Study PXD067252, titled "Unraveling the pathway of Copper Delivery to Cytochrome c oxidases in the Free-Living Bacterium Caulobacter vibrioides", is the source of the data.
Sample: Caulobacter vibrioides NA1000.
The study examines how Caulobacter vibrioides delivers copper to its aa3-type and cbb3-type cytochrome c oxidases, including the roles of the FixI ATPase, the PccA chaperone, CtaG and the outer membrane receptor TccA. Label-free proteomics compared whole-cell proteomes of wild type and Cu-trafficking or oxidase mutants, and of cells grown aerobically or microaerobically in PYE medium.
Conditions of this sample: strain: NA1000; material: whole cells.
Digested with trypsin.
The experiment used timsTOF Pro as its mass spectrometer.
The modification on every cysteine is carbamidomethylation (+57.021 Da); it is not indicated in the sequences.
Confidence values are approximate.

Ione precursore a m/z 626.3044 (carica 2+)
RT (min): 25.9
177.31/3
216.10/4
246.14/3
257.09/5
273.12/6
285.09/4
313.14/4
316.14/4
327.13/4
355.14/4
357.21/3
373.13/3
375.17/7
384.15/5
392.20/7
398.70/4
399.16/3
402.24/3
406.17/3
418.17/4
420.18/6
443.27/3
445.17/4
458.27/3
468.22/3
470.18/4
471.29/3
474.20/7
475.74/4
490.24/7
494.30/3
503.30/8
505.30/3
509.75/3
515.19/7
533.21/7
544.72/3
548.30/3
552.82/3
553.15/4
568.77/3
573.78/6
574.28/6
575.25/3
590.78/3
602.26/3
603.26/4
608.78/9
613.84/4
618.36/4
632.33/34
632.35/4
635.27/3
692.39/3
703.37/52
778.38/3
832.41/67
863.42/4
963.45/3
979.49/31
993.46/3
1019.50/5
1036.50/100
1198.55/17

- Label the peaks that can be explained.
  - y3, 402.24
- y4, 503.30
- y5, 632.33
- y6, 703.37
- y7, 832.41
- y8, 979.49
- y8^2, 490.24
- y9, 1036.50
- b2, 216.10
- b3, 273.12
- b4, 420.18
- y9-H2O^2, 509.75
- y10-H2O^2, 573.78
- y10-NH3^2, 574.28
- b6-H2O, 602.26

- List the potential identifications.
  * SQGFEAETNLR	high, 99%

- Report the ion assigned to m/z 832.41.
  m/z 832.41 is y7: the last 7 residues (EAETNLR), charge 1+.

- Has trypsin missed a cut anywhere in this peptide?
  No missed sites.

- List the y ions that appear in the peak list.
  y3, y4, y5, y6, y7, y8 and y9.